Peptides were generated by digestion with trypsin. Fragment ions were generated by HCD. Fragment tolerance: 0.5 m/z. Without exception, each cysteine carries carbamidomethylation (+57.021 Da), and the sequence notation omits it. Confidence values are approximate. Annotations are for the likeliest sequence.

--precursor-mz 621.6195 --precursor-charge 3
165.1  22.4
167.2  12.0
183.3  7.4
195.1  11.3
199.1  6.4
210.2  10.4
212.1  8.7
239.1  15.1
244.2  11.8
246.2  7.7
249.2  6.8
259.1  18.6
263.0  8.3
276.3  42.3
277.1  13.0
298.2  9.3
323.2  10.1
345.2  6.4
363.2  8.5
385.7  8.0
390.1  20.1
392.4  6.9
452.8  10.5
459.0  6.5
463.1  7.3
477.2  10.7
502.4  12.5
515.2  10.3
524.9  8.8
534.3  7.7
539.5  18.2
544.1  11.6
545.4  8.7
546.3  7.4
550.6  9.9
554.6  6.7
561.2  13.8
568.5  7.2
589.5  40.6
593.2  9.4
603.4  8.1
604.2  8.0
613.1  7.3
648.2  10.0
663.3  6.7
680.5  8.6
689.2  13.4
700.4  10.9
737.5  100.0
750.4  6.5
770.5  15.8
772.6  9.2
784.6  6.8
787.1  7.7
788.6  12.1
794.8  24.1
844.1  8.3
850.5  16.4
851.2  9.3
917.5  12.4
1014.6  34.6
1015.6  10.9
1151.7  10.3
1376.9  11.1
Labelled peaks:
ion	m/z
y2 or b2	276.3
y4	502.4
y5	589.5
y12++	689.2
y6-NH3	700.4
y13++	737.5
y7-H2O	770.5
y7	788.6
y14++ or b14++	794.8
y8	917.5
y9	1014.6
y9 iso1	1015.6
y10	1151.7
y12	1376.9
Rank 1: M[+15.9949]QNPPQHPEAQSPETR 99%
Calculated mass: 1861.8377 Da; Error: -0.6 ppm; Share of listed intensity explained: 41%; Backbone bonds with an ion: 8 of 15; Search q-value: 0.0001; Source protein: Methionine--tRNA ligase (metG, Q9RUF3); Location: 1-16; Measured neutral mass: 1861.837 Da